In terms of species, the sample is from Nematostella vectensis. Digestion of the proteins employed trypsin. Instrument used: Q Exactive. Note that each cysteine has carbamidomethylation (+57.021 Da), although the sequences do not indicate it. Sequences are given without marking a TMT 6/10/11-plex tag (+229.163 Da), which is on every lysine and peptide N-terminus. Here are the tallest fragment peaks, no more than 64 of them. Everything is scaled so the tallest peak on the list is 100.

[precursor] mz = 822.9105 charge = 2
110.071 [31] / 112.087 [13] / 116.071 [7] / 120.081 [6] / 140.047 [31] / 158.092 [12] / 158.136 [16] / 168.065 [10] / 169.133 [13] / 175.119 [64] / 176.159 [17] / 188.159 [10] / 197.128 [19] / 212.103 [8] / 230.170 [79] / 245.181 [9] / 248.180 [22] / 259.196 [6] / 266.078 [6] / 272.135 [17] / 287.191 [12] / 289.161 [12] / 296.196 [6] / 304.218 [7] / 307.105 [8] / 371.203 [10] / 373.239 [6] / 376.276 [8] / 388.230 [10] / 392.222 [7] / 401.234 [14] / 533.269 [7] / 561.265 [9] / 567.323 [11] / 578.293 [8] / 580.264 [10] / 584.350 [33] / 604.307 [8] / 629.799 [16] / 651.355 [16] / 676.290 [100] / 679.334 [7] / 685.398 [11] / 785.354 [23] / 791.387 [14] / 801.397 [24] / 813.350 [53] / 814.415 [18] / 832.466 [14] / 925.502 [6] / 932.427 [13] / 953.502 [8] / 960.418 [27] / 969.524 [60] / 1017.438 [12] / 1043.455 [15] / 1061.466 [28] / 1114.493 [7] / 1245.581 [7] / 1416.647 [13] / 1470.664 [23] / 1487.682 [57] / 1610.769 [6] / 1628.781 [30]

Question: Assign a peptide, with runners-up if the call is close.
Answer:
1. GNCDHFTPVVNR [very high]

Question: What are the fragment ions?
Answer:
* 175.12 = y1
* 289.16 = y2
* 388.23 = y3
* 584.35 = y5
* 685.40 = y6
* 832.47 = y7
* 969.52 = y8
* 287.19 = b1
* 401.23 = b2
* 561.27 = b3
* 676.29 = b4
* 813.35 = b5
* 960.42 = b6
* 1061.47 = b7
* 158.09 = y1-NH3
* 272.14 = y2-NH3
* 371.20 = y3-NH3
* 567.32 = y5-NH3
* 1043.46 = b7-H2O
* 259.20 = a1
* 373.24 = a2
* 533.27 = a3
* 785.35 = a5
* 932.43 = a6
* 169.13 = internal PV-CO
* 197.13 = internal PV
* 296.20 = internal PVV
* 110.07 = H immonium
* 112.09 = R-NH3 immonium
* 120.08 = F immonium
* 230.17 = tag ion

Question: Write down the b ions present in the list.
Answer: b1, b2, b3, b4, b5, b6 and b7.

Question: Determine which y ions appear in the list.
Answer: y1, y2, y3, y5, y6, y7 and y8.